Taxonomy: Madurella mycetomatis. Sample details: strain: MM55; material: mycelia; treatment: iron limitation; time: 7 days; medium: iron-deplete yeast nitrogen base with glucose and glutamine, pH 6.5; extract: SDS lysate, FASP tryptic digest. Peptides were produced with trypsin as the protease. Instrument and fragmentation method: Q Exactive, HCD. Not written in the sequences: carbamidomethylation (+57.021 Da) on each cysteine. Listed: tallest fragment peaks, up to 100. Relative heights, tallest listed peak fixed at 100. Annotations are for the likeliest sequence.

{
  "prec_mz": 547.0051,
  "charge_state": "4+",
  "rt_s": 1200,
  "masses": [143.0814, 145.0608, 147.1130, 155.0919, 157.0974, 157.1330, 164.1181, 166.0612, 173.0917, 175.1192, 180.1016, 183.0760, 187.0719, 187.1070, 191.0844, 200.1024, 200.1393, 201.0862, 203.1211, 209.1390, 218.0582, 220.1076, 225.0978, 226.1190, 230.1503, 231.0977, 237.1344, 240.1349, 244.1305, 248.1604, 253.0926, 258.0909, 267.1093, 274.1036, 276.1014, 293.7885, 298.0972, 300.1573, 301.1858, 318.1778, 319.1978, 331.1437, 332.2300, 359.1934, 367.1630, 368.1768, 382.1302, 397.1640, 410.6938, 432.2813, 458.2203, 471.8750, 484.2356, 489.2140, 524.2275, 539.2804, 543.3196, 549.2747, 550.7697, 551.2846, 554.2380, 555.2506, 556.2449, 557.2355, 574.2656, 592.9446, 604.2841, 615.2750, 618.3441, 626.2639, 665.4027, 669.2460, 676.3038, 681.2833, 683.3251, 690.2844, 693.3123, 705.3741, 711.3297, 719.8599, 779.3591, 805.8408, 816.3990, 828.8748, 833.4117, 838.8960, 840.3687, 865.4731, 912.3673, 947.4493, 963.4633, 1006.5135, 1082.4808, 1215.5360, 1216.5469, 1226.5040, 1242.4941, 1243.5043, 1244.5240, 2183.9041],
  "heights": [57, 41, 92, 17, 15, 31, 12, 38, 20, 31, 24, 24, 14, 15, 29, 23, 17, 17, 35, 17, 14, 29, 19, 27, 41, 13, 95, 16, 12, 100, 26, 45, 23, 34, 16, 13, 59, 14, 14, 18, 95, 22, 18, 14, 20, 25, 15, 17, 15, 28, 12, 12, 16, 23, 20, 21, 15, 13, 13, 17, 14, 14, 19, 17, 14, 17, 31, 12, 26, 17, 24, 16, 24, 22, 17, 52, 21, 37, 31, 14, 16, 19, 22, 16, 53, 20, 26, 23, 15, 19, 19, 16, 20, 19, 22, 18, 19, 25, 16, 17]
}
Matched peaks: 145.0608 = b2; 147.1130 = y1; 230.1503 = y2-H2O; 248.1604 = y2; 258.0909 = b3-H2O; 274.1036 = ESG internal; 276.1014 = b3; 300.1573 = GEI internal; 301.1858 = y3-H2O; 319.1978 = y3; 331.1437 = CGL internal; 368.1768 = MVH internal; 397.1640 = VHC internal; 432.2813 = y4; 550.7697 = y10 2+; 604.2841 = y16 3+; 618.3441 = y6; 676.3038 = b12 2+; 705.3741 = y7; 719.8599 = y13-H2O 2+; 828.8748 = y15-NH3 2+; 963.4633 = y9
Top hit: GSMVHCGLKDHEESGEIATK, 0.99
Modified residues: only the fixed ones
Molecular formula: C89H145N27O33S2
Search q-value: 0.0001
Protein match: Branched-chain-amino-acid aminotransferase (MMYC01_205524, A0A175W2R0)
Location: 372-391
Organism: Madurella mycetomatis
Observed mass: 2183.991 Da
Order taken from the database: G1-S2, H5-D10, G15-E16